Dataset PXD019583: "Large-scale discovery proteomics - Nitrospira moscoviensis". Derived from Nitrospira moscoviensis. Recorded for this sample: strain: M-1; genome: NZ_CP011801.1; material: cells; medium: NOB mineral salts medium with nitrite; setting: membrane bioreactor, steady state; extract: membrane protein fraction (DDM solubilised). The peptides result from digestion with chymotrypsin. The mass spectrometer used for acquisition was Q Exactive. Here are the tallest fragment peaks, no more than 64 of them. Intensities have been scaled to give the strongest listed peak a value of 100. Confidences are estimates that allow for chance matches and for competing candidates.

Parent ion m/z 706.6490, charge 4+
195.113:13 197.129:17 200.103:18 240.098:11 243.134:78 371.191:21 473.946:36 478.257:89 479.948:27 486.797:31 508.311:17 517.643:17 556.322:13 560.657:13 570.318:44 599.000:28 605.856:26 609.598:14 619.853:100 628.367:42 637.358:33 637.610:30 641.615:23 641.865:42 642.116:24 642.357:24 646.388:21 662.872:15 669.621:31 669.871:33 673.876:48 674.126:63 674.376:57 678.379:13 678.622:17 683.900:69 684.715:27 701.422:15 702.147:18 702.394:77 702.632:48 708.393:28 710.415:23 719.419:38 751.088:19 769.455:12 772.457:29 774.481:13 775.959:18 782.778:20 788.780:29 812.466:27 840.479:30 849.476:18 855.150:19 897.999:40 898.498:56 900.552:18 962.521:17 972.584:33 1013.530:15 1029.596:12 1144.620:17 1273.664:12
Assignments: [(701.42, "y6"), (772.46, "y7"), (900.55, "y8"), (1029.60, "y9"), (1144.62, "y10"), (1273.66, "y11"), (840.48, "b7"), (478.26, "b8(2+)"), (570.32, "b10(2+)"), (619.85, "b11(2+)"), (683.90, "b12(2+)"), (719.42, "b13(2+)"), (479.95, "b13(3+)"), (775.96, "b14(2+)"), (517.64, "b14(3+)"), (560.66, "b15(3+)"), (898.00, "b16(2+)"), (599.00, "b16(3+)"), (962.52, "b17(2+)"), (684.72, "b18(3+)"), (708.39, "b19(3+)"), (751.09, "b20(3+)"), (788.78, "b21(3+)"), (812.47, "b22(3+)"), (855.15, "b23(3+)"), (243.13, "y2-H2O"), (371.19, "y3-H2O"), (710.42, "b13-H2O(2+)"), (702.15, "precursor-H2O(4+)"), (702.39, "precursor-NH3(4+)"), (200.10, "internal-QA"), (898.50, "b16(2+) 13C")]
Top hit: ERAKRQADALVKALEDEKAKLAQEL
Match probability: 99%
Mods: none; Error: +1.9 ppm; Share of listed intensity explained: 56%; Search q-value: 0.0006; Protein match: OmpA-like domain-containing protein (NITMOv2_2507, A0A0K2GD97); Residues whose order the peaks leave open: E1-A7, A9-L10, E24-L25